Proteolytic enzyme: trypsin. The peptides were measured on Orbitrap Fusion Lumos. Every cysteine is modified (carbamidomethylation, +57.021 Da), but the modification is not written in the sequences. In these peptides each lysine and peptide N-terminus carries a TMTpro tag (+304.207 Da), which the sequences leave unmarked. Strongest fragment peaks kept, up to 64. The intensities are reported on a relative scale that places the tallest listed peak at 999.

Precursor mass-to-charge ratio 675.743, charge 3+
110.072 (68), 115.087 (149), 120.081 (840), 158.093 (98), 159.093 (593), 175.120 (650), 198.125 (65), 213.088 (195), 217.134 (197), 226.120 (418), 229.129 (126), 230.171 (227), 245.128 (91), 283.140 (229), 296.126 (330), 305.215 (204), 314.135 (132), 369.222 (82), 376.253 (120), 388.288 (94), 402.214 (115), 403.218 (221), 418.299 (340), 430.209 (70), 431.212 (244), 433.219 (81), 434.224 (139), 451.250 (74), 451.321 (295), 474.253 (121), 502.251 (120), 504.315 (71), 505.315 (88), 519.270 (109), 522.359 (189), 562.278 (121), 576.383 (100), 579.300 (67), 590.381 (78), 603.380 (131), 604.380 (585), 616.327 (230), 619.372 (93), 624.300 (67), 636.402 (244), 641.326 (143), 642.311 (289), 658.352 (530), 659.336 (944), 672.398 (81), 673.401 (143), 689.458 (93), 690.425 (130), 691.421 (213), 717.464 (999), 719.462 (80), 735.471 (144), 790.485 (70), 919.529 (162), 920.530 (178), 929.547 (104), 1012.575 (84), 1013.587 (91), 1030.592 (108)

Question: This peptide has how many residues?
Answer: It contains 12 residues.

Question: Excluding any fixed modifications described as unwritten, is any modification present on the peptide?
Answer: No, there is none to report.

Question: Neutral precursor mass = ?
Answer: The value is 2024.207 Da, the product of (m/z − 1.00728) and 3.

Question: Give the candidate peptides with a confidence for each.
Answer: LWLPDTFIVNAK, 99%

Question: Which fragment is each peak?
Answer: 120.08: imm F, 159.09: imm W, 296.13: internal PDT-H2O, 305.22: cleaved tag, 314.14: internal PDT, 418.30: b1, 451.32: y1, 522.36: y2, 576.38: a2, 604.38: b2, 619.37: y3-NH3, 636.40: y3, 717.46: b3, 735.47: y4, 929.55: b5, 1012.58: b6-H2O, 1013.59: b6-H2O isotope, 1030.59: b6

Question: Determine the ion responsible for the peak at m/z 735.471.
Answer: mz=735.471; ion=y4; description=the last 4 residues (VNAK), charge 1+

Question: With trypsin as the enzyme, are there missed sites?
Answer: None present.